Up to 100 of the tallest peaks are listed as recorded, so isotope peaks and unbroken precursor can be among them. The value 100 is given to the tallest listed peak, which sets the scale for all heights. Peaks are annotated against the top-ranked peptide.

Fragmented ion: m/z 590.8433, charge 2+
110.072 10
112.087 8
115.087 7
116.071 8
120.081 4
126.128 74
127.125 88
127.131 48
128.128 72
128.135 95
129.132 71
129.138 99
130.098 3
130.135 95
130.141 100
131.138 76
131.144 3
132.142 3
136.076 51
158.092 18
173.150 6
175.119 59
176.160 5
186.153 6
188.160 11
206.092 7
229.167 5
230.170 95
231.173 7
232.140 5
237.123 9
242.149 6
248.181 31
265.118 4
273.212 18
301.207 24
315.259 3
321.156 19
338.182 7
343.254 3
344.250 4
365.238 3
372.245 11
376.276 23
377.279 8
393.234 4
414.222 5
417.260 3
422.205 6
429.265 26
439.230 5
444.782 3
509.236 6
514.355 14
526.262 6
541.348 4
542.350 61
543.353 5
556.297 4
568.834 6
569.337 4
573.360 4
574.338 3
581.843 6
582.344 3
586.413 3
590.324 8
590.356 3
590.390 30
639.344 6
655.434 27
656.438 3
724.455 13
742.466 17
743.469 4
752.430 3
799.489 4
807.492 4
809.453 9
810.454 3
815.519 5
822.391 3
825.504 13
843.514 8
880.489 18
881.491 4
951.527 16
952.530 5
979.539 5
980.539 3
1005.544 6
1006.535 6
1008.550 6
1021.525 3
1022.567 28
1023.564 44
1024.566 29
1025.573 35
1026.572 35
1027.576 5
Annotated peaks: 175.119 = y_1 +R; 338.182 = y_2 +Y; 439.230 = y_3 +T; 526.262 = y_4 +S; 639.344 = y_5 +L; 752.430 = y_6 +L; 809.453 = y_7 +G; 880.489 = y_8 +A; 301.207 = b_1 +[TMT6plex]-A; 372.245 = b_2 +A; 429.265 = b_3 +G; 542.350 = b_4 +L; 655.434 = b_5 +L; 742.466 = b_6 +S; 843.514 = b_7 +T; 158.092 = y_1-NH3; 321.156 = y_2-NH3; 422.205 = y_3-NH3; 509.236 = y_4-NH3; 724.455 = b_6-H2O; 825.504 = b_7-H2O; 273.212 = a_1; 344.250 = a_2; 514.355 = a_4; 815.519 = a_7; 581.843 = prec-H2O^2+; 237.123 = TY-CO internal; 242.149 = AGL internal; 265.118 = TY internal; 112.087 = R-NH3 immonium; 136.076 = Y immonium; 230.170 = tag ion; 126.128 = tag reporter; 127.125 = tag reporter; 127.131 = tag reporter; 128.128 = tag reporter; 128.135 = tag reporter; 129.132 = tag reporter; 129.138 = tag reporter; 130.135 = tag reporter; 130.141 = tag reporter; 131.138 = tag reporter; 131.144 = tag reporter; 132.142 = tag reporter isotope; 231.173 = tag ion isotope; 543.353 = b_4 isotope; 582.344 = prec-H2O^2+ isotope; 656.438 = b_5 isotope; 743.469 = b_6 isotope; 810.454 = y_7 isotope; 881.491 = y_8 isotope
Potential peptides:
* [TMT6plex]-AAGLLSTYR (99%)
Formula: C50[13C]4H90N13[15N]O15; Calculated monoisotopic mass: 1179.6815 Da; Matched intensity: 75%; Cleavages seen: 8 of 8; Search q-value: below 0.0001; Protein match: Collagen alpha-1(XV) chain (COL15A1, F6Q947); Protein positions: 1243-1251; Species: Equus caballus; Precursor neutral mass: 1179.672 Da

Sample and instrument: In terms of species, the sample is from Equus caballus. Conditions of this sample: strain: Warmblood; material: gluteus medius muscle; mixed groups: myofibrillar myopathy and control horses in one TMT10 set; extract: RIPA buffer protein extract, tryptic peptides. Proteins were digested with trypsin. MS instrument: Q Exactive HF.